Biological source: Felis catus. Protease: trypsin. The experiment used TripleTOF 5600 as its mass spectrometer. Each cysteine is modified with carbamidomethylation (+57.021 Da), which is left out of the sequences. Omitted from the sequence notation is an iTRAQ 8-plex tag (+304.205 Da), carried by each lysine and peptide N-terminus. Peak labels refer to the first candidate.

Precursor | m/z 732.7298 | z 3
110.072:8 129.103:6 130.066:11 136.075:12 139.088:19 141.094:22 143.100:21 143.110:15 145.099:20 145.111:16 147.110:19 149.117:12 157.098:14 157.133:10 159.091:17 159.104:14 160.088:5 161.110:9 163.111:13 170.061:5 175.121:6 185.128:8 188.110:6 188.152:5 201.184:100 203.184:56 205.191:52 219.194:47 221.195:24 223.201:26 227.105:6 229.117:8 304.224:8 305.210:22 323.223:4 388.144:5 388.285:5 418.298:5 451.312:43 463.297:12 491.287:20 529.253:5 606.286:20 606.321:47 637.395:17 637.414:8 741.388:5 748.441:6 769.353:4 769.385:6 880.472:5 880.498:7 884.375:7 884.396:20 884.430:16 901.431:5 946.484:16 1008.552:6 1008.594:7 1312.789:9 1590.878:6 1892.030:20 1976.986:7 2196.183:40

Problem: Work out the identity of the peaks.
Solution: 451.312 y1; 637.395 y2; 880.472 y4; 1312.789 y5; 1590.878 y7; 491.287 b1; 606.321 b2; 769.385 b3; 884.396 b4; 748.441 y3-H2O; 463.297 a1; 741.388 a3; 2196.183 precursor; 136.075 imm Y; 159.091 imm W; 305.210 cleaved tag

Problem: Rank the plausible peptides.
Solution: WDYDKNEWK (prob. 99%)

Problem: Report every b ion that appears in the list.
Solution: b1, b2, b3 and b4.